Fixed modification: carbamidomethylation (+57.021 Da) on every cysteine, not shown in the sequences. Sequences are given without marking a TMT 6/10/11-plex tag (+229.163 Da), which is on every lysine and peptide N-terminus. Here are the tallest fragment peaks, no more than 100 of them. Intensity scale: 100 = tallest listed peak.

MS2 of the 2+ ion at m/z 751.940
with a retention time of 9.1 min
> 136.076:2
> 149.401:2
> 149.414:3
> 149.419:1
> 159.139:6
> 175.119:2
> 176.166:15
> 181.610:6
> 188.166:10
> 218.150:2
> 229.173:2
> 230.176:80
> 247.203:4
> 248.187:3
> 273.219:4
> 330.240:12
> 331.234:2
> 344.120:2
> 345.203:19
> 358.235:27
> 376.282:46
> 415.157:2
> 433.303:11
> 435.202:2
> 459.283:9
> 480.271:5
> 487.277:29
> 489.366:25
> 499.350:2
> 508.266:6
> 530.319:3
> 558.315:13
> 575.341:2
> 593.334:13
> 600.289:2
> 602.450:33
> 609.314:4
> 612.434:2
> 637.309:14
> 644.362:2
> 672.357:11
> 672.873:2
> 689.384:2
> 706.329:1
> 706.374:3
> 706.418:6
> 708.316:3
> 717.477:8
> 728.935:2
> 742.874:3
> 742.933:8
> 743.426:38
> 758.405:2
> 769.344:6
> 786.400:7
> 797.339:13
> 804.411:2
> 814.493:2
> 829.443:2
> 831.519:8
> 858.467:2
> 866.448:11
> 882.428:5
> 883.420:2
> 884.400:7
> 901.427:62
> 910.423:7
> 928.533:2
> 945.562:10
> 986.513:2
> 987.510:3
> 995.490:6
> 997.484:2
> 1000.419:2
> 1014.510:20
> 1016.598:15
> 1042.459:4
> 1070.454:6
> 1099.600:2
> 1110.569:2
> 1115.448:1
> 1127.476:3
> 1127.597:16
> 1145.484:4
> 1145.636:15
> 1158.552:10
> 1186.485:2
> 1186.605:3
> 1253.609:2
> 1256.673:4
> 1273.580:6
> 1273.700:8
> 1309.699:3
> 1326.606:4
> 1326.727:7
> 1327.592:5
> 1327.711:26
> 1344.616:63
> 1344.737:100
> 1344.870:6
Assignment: QEANNDILK [confident, 99%]
Modifications: only the fixed ones
From protein: UPF0325 protein YaeH (yaeH, P62769)
Protein positions: 23-31
Measured neutral mass: 1501.865 Da
Annotation:
901.427 → b6
376.282 → y1
743.426 → prec-NH3 2+
602.450 → y3
487.277 → b2
358.235 → b1
489.366 → y2
1014.510 → b7
1127.597 → b8
1016.598 → y7
1145.636 → y8
558.315 → b3
330.240 → a1
672.357 → b4
945.562 → y6
459.283 → a2
831.519 → y5
742.933 → prec-H2O 2+
717.477 → y4
884.400 → b6-NH3
786.400 → b5
530.319 → a3
997.484 → b7-NH3
1099.600 → a8
928.533 → y6-NH3
644.362 → a4
986.513 → a7
814.493 → y5-NH3
758.405 → a5
1110.569 → b8-NH3
344.120 → NND internal
415.157 → ANND internal
883.420 → b6-H2O

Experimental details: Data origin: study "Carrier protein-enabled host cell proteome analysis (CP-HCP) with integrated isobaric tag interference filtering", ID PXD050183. The specimen is from Escherichia coli. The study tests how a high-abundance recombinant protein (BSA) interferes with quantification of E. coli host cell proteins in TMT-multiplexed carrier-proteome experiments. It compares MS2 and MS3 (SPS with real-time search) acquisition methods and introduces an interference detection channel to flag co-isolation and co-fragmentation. The sample: strain: DH5-alpha; material: cell lysate digest; medium: LB broth. enzyme=trypsin. Precursors were fragmented using HCD; instrument: Orbitrap Fusion.